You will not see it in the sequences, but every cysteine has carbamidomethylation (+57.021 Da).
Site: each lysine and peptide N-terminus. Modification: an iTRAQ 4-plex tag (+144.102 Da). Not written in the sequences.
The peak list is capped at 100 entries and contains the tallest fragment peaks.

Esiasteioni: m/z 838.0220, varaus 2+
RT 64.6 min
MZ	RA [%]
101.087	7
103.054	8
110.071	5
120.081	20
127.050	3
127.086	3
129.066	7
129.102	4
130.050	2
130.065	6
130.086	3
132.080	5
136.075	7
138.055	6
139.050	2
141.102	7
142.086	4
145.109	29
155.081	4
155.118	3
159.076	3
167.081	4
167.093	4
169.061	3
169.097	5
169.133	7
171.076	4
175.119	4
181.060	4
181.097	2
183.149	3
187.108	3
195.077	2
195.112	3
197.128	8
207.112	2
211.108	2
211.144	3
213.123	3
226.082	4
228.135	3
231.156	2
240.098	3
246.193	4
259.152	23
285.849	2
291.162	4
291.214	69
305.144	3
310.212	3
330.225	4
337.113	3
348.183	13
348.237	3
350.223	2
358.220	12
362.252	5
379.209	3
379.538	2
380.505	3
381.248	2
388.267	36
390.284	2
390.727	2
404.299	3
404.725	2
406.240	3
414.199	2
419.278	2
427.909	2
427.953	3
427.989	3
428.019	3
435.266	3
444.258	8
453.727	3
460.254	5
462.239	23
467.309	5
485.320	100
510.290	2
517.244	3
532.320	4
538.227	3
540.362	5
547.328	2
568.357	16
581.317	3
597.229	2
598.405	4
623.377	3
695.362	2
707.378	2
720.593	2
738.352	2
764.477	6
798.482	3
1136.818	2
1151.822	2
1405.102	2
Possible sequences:
1. NVPLPVIAELPPK (firm, 99%)
Modified residues: only the fixed ones | Elemental formula: C74[13C]6H135N17[15N]2O19 | Monoisotopic mass: 1674.0324 Da | Matched intensity: 53% | Bond coverage: 9 of 12
Peaks accounted for:
cleaved tag 145.11
int. VP-CO 169.13
int. PL-CO 183.15
int. PP 195.11
int. VP 197.13
int. PL 211.14
a1 231.16
b1 259.15
y1 291.21
int. VPL 310.21
a2 330.23
b2 358.22
int. PVIA 381.25
y2 388.27
y3-H2O 467.31
y3 485.32
int. PVIAE 510.29
a4 540.36
b4 568.36
y4 598.41
int. PVIAEL 623.38
b6 764.48
y6 798.48

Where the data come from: The material is from Homo sapiens. Sample conditions: material: brain vessel tissue; groups in itraq mix: control and three intracranial aneurysm subgroups (pooled). Protease: trypsin. The measurements used LTQ Orbitrap as the mass spectrometer and HCD for fragmentation.